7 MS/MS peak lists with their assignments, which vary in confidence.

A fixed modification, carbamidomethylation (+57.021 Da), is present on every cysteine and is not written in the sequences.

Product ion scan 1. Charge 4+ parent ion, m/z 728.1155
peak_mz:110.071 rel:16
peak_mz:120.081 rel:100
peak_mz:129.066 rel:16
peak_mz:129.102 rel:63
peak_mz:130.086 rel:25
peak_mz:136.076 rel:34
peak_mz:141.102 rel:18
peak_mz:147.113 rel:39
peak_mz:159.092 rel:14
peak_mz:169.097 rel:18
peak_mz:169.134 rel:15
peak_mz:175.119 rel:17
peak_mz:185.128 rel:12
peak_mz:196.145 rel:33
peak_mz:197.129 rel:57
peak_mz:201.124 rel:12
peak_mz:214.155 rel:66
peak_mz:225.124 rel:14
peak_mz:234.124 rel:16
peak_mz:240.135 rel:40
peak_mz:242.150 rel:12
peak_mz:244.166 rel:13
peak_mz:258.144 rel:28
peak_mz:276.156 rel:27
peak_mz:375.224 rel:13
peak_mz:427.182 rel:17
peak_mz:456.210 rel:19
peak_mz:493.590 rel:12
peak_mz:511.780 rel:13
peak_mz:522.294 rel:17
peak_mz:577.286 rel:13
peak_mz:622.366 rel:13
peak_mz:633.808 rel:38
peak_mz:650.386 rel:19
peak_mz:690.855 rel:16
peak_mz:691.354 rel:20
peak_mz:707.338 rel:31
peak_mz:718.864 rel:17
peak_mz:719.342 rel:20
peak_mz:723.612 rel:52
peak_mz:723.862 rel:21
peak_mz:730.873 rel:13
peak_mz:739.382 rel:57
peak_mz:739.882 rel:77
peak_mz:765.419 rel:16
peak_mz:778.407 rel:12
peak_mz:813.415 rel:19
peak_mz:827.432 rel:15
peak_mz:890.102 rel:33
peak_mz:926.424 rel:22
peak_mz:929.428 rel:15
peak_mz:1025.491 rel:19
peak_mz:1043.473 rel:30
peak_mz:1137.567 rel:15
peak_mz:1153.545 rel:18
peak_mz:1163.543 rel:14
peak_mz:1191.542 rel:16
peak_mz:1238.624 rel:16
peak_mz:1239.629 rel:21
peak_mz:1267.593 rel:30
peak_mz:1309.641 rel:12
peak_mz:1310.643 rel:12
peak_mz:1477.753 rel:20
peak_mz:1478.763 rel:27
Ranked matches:
- QISDVERDVQNFPAATDEKDKFVEK at M+1, probability 0.85
Mods: none
Matched intensity: 66%
Cleavages seen: 11 of 24
Organism: Homo sapiens
Labelled peaks: Imm-F 120.08; y13++ 13C 739.88; a2 214.16; y1-H2O 129.10; y13++ 739.38; p-NH3++++ 723.61; PAA internal 240.14; y1 147.11; b11-H2O++ 633.81; b12-H2O++ 707.34; y2-H2O 258.14; y13 13C 1478.76; y2 276.16; y1-NH3 130.09; b8-NH3 926.42; y10 13C 1239.63; p-NH3++++ 13C 723.86; y12++ 13C 691.35; y13 1477.75; PAATD internal 456.21; y5 650.39; b9-NH3 1025.49; b10-NH3 1153.55; PA-CO internal 141.10; PA internal 169.10; y4 522.29; b4-NH3 427.18; y10 1238.62; y6 765.42; y12++ 690.86; b2-NH3 225.12; y3 375.22; y8++ 511.78; y13-NH3++ 730.87; b2 242.15; IS internal 201.12

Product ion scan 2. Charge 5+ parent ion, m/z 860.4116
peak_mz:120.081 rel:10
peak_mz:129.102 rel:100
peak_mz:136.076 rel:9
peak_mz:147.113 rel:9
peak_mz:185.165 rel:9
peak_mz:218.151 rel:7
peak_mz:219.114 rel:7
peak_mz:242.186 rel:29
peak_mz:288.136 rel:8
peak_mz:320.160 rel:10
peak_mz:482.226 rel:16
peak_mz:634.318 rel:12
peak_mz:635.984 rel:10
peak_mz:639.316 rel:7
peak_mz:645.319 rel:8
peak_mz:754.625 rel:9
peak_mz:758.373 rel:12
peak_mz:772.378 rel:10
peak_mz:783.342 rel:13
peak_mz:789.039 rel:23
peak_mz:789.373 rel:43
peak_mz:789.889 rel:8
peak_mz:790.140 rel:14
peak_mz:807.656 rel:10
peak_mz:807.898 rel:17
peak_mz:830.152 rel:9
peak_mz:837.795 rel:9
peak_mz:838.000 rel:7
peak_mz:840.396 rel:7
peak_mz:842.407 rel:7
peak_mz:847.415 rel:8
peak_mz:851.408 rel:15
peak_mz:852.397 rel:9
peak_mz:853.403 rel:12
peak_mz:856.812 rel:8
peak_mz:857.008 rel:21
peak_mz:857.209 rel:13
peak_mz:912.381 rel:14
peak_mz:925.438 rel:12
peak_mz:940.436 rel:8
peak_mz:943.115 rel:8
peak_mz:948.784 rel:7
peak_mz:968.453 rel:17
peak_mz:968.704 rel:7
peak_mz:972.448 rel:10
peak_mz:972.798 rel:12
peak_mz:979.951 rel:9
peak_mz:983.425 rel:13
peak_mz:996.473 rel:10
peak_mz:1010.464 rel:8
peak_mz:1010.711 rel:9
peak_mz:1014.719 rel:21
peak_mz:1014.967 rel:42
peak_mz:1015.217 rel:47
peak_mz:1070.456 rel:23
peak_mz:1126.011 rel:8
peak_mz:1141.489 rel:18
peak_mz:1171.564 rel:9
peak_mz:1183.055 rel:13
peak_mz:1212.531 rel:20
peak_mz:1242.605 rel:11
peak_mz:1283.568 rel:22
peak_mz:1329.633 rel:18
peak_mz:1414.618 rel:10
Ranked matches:
- LKGELESSDQVREHTSHLEAELEKHMAAASAECQNYAK at M+1, probability 0.90
Mods: only the fixed ones
Matched intensity: 37%
Cleavages seen: 14 of 37
Organism: Homo sapiens
Labelled peaks: y1-H2O 129.10; b2 242.19; y9 1070.46; y12 1283.57; p-NH3^5 13C 857.01; y11 1212.53; y10 1141.49; y7 912.38; y6 783.34; y8 983.43; p-NH3^5 13C2 857.21; y13 1414.62; y1 147.11; Imm-Y 136.08; y20++ 1126.01; p-NH3^5 856.81; b17+++ 645.32; y15++ 840.40; y2 218.15

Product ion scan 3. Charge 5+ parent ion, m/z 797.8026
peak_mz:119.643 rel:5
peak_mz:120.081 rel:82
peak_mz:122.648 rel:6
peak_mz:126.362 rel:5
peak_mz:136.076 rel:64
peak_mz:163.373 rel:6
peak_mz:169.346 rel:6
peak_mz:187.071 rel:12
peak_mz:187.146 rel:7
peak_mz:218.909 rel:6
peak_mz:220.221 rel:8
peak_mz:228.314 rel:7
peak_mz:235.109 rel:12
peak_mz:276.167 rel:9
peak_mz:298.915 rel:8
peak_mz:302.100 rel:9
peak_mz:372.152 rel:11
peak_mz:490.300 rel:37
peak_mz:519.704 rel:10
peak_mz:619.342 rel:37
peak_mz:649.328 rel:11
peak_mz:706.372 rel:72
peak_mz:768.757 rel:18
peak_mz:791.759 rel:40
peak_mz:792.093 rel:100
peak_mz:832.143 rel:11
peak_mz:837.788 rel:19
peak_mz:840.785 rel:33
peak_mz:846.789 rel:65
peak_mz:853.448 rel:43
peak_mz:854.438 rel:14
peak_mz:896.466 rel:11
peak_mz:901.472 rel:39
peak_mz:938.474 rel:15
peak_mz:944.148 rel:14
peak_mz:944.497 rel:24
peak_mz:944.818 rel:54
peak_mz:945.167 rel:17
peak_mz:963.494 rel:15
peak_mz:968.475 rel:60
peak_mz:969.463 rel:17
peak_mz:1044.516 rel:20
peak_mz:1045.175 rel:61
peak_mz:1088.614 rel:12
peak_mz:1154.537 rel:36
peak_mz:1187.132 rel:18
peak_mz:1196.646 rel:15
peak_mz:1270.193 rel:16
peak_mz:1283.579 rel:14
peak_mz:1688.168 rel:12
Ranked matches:
- EVEKAKRALSSQHQARIEIESFYEGEDFSETLTR at M+1, probability 0.80
Labelled peaks: Imm-F 120.08; y6 706.37; b22+++ 846.79; Imm-Y 136.08; y8 968.48; y7 853.45; y5 619.34; y4 490.30; y10 1154.54; b27+++ 1044.52; b20+++ 768.76; b21-H2O++ 1187.13; b24+++ 944.15; y11 1283.58; SF internal 235.11; EG internal 187.07; GED internal 302.10; y2 276.17

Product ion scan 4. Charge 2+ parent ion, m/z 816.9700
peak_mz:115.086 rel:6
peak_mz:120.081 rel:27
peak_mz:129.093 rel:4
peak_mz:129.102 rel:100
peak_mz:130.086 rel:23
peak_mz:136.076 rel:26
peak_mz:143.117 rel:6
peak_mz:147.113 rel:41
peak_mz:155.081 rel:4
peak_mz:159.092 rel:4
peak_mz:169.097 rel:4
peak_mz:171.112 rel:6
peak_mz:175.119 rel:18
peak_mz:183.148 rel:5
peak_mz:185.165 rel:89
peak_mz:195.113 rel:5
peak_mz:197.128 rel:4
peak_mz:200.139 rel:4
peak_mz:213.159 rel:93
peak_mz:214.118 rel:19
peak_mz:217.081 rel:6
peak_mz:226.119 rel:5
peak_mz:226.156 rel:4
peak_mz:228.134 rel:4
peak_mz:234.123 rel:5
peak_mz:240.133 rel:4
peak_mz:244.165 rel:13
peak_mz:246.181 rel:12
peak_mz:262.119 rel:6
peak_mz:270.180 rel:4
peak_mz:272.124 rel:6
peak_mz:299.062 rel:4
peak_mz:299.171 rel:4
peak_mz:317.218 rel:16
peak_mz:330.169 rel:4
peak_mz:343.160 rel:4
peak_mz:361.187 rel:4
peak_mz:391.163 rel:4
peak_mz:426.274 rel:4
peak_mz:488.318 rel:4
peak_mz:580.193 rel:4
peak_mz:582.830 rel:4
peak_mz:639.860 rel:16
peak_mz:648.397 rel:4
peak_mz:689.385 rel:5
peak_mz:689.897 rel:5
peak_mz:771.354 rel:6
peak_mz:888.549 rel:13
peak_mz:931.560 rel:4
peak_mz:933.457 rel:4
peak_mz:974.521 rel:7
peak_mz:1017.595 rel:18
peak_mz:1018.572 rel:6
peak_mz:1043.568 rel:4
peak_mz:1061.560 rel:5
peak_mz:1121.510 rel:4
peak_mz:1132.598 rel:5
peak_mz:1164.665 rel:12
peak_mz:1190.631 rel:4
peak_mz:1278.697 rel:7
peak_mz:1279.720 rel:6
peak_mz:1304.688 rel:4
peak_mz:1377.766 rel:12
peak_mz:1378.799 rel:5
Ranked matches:
- [Carbamyl]-LVVNFESDKLKAVK, probability 0.99
Mods: carbamylation on the N-terminus
Matched intensity: 41%
Cleavages seen: 8 of 13
Organism: Homo sapiens
Labelled peaks: a1 129.10; y1 147.11; Imm-F 120.08; y1-NH3 130.09; y9 1017.60; y3 317.22; y11++ 639.86; y8 888.55; y12 1377.77; y2 246.18; y10 1164.67; y11 1278.70; y12++ 689.39; NFE internal 391.16; VNF internal 361.19; y10++ 582.83

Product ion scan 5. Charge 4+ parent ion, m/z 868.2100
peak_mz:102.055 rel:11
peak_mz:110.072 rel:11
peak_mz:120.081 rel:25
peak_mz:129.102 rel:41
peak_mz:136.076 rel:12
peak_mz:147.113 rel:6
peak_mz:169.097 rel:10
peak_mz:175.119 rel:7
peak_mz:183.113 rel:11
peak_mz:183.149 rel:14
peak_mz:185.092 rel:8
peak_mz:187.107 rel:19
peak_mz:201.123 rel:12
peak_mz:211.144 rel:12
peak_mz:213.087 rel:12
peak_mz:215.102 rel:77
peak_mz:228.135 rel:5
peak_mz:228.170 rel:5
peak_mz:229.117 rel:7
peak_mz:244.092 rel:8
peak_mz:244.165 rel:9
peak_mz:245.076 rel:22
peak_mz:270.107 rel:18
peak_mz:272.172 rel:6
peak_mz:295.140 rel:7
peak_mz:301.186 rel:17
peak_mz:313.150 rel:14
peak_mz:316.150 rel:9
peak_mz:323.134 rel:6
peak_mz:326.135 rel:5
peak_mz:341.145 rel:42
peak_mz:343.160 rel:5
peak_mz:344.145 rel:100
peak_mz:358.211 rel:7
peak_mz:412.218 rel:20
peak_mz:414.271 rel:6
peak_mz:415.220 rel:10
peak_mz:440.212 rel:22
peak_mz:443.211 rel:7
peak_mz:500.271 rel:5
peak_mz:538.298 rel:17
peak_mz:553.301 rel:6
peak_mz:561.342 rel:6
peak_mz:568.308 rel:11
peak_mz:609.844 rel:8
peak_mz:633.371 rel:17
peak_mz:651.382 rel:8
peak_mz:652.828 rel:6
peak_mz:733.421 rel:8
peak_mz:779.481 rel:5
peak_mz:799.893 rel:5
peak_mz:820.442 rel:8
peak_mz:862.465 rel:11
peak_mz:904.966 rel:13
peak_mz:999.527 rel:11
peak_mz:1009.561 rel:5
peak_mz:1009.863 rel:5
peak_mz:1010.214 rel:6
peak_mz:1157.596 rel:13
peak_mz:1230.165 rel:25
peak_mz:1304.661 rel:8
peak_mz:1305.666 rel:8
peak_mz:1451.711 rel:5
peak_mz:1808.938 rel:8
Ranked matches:
- VDEVPDGAVKPPTNKLPIFFFGTHETAFLGPK at M+1, probability 0.90
Mods: none
Matched intensity: 86%
Cleavages seen: 18 of 31
Organism: Homo sapiens
Labelled peaks: b3 344.15; b2 215.10; PDGA internal 341.15; y1-H2O 129.10; y22++ 1230.17; Imm-F 120.08; DE internal 245.08; PDGAV internal 440.21; a2 187.11; PDG internal 270.11; PPTNK internal 538.30; y3 301.19; PTN internal 313.15; LP-CO internal 183.15; y16++ 904.97; y11 1157.60; PD internal 213.09; EV-CO internal 201.12; LP internal 211.14; Imm-E 102.06; y8 862.47; Imm-H 110.07; y9 999.53; PDGAVK internal 568.31; a4 415.22; y2 244.17; a3 316.15; DGA internal 244.09; y16 1808.94; y7 733.42; PPTNKL internal 651.38; PD-CO internal 185.09; y22+++ 820.44; b13 1305.67; y12 1304.66; b4 443.21; EV internal 229.12; PTN-H2O internal 295.14; y7-H2O++ 358.21; y4 414.27; y5 561.34; y12++ 652.83; y1 147.11; DGAV internal 343.16; y9++ 500.27; b19++ 1009.56; y14++ 799.89; b3-H2O 326.14; GAV internal 228.14; VK internal 228.17; y13 1451.71

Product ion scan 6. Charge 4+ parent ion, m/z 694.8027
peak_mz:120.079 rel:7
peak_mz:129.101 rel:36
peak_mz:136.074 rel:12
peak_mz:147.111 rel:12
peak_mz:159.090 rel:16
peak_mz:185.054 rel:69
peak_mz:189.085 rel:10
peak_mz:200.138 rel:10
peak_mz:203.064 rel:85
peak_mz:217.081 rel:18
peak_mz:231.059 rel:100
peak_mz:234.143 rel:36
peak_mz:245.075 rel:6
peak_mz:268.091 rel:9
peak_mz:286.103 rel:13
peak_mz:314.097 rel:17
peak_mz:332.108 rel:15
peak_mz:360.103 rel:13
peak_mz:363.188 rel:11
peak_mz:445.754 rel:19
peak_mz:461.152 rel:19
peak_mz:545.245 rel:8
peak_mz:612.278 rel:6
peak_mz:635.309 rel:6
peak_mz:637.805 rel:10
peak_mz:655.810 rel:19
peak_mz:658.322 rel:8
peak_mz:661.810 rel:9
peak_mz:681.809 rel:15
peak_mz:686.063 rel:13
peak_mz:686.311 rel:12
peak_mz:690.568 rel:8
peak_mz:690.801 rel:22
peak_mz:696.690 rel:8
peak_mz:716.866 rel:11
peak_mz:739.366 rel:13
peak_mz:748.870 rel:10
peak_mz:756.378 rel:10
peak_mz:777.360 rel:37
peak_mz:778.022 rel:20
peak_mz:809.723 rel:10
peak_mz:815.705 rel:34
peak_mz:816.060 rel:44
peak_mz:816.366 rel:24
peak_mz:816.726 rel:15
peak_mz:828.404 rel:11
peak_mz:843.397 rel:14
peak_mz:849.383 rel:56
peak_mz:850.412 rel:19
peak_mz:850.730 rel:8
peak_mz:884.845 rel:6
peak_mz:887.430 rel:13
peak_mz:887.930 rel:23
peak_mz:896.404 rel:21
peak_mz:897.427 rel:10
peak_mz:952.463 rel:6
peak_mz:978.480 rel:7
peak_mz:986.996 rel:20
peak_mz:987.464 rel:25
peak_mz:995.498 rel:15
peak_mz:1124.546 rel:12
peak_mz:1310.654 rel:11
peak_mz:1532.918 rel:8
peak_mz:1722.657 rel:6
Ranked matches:
- DDTDDEIAKYDGKWEVEEM[Oxidation]KESK, probability 0.90
Mods: oxidation on M19
Matched intensity: 51%
Cleavages seen: 9 of 22
Organism: Homo sapiens
Labelled peaks: b2 231.06; a2 203.06; y21+++ 849.38; y19+++ 777.36; y2 234.14; y1-H2O 129.10; y20+++ 815.71; y7 896.40; y10++ 655.81; TDDE internal 461.15; DT internal 217.08; b3-H2O 314.10; Imm-W 159.09; b3 332.11; DDE internal 360.10; y12-H2O++ 739.37; Imm-Y 136.07; y1 147.11; y3 363.19; DT-CO internal 189.09; AK internal 200.14; y16+++ 658.32; DE internal 245.08

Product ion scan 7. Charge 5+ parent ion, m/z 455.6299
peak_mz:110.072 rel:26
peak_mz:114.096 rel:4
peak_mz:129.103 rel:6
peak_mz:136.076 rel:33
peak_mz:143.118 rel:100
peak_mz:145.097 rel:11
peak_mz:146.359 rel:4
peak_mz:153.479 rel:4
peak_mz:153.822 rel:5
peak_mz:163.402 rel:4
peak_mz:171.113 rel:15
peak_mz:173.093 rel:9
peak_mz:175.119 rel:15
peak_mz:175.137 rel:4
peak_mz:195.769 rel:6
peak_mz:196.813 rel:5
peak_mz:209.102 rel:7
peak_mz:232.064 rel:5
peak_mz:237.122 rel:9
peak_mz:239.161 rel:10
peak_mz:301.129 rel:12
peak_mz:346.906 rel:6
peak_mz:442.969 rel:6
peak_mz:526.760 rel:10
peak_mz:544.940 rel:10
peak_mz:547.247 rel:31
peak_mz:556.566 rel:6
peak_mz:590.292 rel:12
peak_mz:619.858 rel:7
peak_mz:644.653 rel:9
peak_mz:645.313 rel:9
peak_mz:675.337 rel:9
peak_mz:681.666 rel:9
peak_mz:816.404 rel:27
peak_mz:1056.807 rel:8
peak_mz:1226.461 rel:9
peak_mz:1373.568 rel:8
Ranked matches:
- AVATYHANTEREQKKENER, probability 0.90
Mods: none
Matched intensity: 68%
Cleavages seen: 7 of 18
Organism: Homo sapiens
Labelled peaks: a2 143.12; Imm-Y 136.08; y4 547.25; y13++ 816.40; Imm-H 110.07; b2 171.11; y1 175.12; y14+++ 590.29; YH internal 301.13; AT-CO internal 145.10; y5 675.34; AT internal 173.09; y15+++ 644.65; HA internal 209.10

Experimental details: The sample was prepared from Homo sapiens. Protein cleavage by trypsin. The fragments were produced by HCD.